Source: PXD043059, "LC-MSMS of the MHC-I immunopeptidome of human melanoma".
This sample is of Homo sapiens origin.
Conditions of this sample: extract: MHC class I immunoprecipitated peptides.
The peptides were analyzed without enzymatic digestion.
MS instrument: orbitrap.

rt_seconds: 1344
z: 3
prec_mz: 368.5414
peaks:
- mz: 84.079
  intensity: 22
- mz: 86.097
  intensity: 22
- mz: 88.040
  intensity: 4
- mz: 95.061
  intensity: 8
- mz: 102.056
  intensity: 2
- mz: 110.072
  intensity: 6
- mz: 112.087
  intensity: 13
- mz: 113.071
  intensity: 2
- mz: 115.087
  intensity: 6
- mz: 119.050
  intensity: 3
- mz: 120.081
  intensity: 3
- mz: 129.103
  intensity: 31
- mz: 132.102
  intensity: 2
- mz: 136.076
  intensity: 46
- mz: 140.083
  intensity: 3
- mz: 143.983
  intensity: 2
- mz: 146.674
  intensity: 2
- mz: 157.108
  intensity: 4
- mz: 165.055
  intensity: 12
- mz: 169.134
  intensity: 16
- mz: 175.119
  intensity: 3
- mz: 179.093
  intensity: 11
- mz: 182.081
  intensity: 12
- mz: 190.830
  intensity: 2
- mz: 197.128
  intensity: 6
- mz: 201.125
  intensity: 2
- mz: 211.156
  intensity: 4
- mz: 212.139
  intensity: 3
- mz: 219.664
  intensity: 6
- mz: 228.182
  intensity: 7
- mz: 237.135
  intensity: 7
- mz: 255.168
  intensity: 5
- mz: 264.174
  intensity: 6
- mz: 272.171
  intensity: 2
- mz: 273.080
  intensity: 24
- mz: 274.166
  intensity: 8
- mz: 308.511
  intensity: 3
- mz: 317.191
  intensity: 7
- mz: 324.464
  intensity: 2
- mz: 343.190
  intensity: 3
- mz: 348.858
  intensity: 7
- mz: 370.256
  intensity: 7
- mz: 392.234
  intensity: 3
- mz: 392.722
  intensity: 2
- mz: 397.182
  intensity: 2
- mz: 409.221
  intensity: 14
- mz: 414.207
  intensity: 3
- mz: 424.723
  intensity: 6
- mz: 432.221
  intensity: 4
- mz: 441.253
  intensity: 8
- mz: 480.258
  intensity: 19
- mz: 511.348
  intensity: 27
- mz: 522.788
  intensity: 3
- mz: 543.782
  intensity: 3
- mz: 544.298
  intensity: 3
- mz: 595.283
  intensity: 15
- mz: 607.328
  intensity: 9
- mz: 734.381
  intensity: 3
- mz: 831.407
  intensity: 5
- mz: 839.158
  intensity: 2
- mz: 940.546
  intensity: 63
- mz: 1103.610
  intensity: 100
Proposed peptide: RVPRDAARY
Reliability: 99%
Alternative assignments: -
Modified residues: none
Explained intensity: 40%
Bond coverage: 5 of 8
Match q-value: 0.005
Neutral mass: 1102.602 Da
Order taken from the database: R1-V2, P3-R4, A7-R8
Identified fragments:
p 1103.610
immonium Y 136.076
y(4) 480.258
y(5) 595.283
y(3) 409.221
immonium R-NH3 112.087
y(1) 182.081
b(5)-NH3 607.328
a(2) 228.182
y(7)^2 424.723
b(4)^2 255.168
y(7)-NH3 831.407
immonium D 88.040
int RDAA 414.207